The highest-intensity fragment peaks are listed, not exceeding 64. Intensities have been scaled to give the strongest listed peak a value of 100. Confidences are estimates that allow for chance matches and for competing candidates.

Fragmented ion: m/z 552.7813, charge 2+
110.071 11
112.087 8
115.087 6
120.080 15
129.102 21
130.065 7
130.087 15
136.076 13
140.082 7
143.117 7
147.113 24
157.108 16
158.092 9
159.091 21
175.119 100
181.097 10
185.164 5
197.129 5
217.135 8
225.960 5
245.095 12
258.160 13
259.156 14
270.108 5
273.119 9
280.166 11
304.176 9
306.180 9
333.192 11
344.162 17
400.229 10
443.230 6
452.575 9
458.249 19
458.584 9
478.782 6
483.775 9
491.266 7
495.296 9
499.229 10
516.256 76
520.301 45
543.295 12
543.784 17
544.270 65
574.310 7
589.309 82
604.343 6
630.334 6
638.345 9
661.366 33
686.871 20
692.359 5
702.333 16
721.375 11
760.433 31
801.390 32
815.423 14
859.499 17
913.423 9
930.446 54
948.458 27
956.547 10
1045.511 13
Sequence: RFPDWLDR, firm, 99%
Precursor mass error: -2.9 ppm
Share of listed intensity explained: 50%
Bond coverage: 6 of 7
Precursor neutral mass: 1103.548 Da
Stretches of unproven order: P3-D4
Annotated peaks:
* 175.119 = y1
* 589.309 = y4
* 801.390 = y6
* 948.458 = y7
* 304.176 = b2
* 516.256 = b4
* 702.333 = b5
* 815.423 = b6
* 930.446 = b7
* 157.108 = y1-18
* 158.092 = y1-17
* 273.119 = y2-17
* 499.229 = b4-17
* 913.423 = b7-17
* 544.270 = prec-17^2
* 112.087 = immonium R-17
* 120.080 = immonium F
* 159.091 = immonium W

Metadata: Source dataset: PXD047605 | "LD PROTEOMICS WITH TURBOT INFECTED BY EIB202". The sample material stems from Scophthalmus maximus. Sample conditions: material: liver lipid droplets; time: 48 hours post-injection; treatment: PBS injection (control). Protein cleavage by trypsin. MS/MS on Q Exactive HF, fragmentation by HCD.